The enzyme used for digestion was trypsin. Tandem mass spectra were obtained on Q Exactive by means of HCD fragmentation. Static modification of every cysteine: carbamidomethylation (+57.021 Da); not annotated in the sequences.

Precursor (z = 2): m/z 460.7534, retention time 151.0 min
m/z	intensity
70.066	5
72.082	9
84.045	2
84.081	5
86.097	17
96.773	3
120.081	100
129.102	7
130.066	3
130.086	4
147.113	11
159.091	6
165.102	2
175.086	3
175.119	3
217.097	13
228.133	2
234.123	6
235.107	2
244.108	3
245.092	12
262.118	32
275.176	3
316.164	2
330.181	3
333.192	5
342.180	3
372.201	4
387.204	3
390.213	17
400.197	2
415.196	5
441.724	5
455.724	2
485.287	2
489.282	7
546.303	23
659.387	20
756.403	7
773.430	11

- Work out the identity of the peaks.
  147.113 y1; 333.192 y2; 390.213 y3; 489.282 y4; 546.303 y5; 659.387 y6; 773.430 y7; 262.118 b2; 129.102 y1-H2O; 130.086 y1-NH3; 316.164 y2-NH3; 372.201 y3-H2O; 756.403 y7-NH3; 244.108 b2-H2O; 245.092 b2-NH3; 415.196 b4-NH3; 234.123 a2; 228.133 internal-NL; 400.197 internal-GVGW; 72.082 imm. V; 84.081 imm. K-NH3; 86.097 imm. L/I; 120.081 imm. F; 159.091 imm. W

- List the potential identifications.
  FNLGVGWK, very strong, 99%

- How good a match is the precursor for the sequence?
  The m/z calculates to 460.7531, so the error is +0.7 ppm.

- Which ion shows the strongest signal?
  At m/z 120.081: imm. F, corresponding to the immonium ion of phenylalanine.

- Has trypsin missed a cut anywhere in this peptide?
  Zero.

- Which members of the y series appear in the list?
  y1, y2, y3, y4, y5, y6 and y7.